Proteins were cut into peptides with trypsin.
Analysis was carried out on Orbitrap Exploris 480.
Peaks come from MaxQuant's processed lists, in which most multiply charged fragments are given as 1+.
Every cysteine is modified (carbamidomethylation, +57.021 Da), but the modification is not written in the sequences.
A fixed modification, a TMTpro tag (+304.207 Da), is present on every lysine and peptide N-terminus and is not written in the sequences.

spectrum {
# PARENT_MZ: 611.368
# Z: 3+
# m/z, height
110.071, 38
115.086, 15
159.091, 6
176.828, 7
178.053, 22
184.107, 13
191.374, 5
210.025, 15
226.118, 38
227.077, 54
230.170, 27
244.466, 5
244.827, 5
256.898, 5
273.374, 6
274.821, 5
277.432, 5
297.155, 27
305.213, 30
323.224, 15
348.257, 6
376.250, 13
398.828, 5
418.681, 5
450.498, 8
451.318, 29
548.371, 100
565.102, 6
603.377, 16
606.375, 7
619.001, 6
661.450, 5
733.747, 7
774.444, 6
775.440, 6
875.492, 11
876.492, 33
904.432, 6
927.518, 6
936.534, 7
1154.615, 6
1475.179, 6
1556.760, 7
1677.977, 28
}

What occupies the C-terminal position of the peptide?
Lysine, i.e. K.

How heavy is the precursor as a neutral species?
The neutral mass is 1831.082 Da, from (m/z − 1.00728) × 3.

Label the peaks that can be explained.
451.318 = y1 +K, 548.371 = y2 +P, 661.450 = y3 +L, 376.250 = b1 +A, 603.377 = b3 +IN, 774.444 = b5 +NG, 875.492 = b6 +T, 1154.615 = b9-NH3, 348.257 = a1, 297.155 = int(PQA), 305.213 = tag ion

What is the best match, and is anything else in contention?
AINNGTPQALPK, 99%

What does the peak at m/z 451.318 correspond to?
The m/z 451.318 peak is y1, meaning the last residue (K), charge 1+.

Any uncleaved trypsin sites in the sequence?
There are none.